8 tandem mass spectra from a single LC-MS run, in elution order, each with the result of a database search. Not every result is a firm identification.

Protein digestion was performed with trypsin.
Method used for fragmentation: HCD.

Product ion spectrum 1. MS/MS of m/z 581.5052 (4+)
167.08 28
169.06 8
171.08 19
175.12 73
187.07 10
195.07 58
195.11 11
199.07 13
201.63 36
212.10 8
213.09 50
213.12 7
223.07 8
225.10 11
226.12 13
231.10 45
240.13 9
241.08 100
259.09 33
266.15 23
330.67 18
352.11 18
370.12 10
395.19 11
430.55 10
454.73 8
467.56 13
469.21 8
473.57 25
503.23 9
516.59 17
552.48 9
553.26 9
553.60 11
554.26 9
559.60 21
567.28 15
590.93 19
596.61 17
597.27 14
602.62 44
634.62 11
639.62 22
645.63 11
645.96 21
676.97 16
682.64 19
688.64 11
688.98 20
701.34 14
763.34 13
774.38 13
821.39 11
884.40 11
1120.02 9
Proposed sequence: unknown

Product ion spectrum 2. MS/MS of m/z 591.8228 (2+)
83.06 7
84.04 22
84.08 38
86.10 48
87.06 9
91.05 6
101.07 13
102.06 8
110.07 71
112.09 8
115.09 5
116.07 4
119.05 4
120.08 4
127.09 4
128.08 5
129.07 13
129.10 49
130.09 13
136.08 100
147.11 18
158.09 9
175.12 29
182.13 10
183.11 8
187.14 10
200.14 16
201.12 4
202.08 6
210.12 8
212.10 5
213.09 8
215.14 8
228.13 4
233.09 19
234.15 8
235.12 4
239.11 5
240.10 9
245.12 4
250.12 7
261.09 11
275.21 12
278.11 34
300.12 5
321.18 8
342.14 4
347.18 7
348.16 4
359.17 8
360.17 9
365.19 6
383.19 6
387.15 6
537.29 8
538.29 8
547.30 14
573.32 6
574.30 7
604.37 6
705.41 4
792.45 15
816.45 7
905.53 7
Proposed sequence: YNISTESIKK
Assignment confidence: 99%
PTMs: none
Monoisotopic mass: 1181.6292 Da
Share of listed intensity explained: 48%
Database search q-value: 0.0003
Peak annotations: E-H2O immonium (84.04), K-NH3 immonium (84.08), L/I immonium (86.10), N immonium (87.06), E immonium (102.06), y1-H2O (129.10), y1-NH3 (130.09), Y immonium (136.08), y1 (147.11), a2 (250.12), b2-NH3 (261.09), y2 (275.21), b2 (278.11), y5 (604.37), y6 (705.41), y7 (792.45), y8 (905.53)

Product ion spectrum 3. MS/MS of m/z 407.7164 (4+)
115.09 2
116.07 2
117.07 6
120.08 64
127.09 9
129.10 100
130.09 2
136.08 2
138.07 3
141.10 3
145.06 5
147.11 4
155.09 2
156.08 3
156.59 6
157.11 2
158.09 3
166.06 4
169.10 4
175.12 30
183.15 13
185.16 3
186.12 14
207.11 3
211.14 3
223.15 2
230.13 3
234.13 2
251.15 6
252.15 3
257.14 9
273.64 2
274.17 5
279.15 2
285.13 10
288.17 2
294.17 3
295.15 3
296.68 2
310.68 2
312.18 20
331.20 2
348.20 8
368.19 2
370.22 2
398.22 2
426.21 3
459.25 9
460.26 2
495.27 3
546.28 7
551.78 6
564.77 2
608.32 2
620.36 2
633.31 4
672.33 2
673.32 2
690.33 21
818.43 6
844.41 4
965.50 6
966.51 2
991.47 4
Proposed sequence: unknown

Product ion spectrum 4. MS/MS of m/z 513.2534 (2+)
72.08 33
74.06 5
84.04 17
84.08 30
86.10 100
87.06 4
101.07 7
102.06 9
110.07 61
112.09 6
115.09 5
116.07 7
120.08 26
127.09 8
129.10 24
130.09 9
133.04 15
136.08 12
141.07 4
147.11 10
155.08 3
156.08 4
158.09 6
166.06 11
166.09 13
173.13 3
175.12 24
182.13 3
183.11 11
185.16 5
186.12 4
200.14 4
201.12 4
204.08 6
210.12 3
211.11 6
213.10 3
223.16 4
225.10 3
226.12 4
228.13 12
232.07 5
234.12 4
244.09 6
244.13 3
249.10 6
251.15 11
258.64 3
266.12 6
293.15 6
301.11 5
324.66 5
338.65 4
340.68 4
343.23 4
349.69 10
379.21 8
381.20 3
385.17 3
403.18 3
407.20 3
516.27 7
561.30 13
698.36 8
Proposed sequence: unidentified

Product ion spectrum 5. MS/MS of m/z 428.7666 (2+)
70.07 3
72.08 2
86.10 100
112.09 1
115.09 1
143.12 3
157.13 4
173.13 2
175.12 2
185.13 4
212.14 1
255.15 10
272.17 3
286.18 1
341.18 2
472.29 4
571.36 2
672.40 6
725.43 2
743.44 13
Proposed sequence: unknown

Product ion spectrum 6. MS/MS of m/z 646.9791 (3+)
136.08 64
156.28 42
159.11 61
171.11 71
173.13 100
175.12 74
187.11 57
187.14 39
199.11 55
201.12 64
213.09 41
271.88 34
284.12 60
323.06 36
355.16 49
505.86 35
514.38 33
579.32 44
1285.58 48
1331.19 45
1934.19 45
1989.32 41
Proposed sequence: unidentified

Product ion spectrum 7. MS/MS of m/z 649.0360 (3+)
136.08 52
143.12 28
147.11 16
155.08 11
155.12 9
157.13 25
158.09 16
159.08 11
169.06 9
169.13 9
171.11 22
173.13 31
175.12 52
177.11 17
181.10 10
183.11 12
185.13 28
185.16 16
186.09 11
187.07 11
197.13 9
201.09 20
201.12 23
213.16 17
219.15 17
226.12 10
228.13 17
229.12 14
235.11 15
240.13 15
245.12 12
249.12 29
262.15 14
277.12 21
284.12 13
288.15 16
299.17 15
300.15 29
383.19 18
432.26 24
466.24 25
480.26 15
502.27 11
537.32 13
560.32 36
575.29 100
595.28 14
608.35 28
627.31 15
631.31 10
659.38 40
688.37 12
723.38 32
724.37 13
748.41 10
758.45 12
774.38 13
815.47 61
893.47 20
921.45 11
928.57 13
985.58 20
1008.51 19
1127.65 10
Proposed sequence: not identified

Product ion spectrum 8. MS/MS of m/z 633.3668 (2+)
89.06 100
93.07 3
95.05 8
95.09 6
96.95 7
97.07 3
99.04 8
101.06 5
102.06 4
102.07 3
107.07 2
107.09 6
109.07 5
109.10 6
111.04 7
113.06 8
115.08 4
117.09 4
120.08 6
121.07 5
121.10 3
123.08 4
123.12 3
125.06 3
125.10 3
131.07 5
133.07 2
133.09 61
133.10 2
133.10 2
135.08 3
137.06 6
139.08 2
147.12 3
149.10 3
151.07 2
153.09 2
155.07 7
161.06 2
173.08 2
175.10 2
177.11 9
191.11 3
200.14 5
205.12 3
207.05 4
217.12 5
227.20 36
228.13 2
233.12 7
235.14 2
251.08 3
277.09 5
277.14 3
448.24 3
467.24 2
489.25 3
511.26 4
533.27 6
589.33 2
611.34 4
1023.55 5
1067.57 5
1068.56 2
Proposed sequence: no reliable match